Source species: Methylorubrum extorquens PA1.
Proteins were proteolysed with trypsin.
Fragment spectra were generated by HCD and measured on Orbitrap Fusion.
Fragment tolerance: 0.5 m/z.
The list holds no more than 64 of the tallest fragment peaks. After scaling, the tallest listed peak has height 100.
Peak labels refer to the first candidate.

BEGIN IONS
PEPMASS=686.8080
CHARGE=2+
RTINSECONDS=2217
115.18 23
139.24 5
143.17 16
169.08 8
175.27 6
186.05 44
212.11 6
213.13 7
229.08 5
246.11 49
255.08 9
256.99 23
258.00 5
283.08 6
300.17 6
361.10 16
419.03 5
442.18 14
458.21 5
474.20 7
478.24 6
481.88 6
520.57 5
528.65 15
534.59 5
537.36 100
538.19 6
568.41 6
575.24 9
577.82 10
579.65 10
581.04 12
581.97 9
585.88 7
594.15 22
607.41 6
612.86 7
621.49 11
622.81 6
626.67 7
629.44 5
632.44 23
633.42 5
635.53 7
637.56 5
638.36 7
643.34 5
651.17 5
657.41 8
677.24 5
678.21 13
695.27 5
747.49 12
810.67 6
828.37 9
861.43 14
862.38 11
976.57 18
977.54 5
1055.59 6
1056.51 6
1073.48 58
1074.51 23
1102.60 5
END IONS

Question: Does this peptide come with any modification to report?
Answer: Yes, the peptide is modified: carbamylation on the N-terminus.

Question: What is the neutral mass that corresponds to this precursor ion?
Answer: Evaluating 2 × (m/z − 1.00728) gives 1371.601 Da.

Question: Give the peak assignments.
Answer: 175.27 [y1 +R], 246.11 [y2 +A], 361.10 [y3 +D], 474.20 [y4 +I], 575.24 [y5 +T], 632.44 [y6 +G], 747.49 [y7 +D], 861.43 [y8 +N], 976.57 [y9 +D], 1073.48 [y10 +P], 537.36 [y10^2], 594.15 [y11^2 +N], 115.18 [b1 +[+43.0058]-A], 186.05 [b2 +A], 300.17 [b3 +N], 229.08 [y2-17], 1055.59 [y10-18], 283.08 [b3-17], 633.42 [y6 isotope], 977.54 [y9 isotope], 1074.51 [y10 isotope]

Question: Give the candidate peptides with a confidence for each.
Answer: [+43.0058]-AANPDNDGTIDAR (probable)

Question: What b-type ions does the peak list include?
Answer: b1, b2 and b3.

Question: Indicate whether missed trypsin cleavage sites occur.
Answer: None.

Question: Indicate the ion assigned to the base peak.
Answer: m/z 537.36 is y10^2: the last 10 residues (PDNDGTIDAR), charge 2+.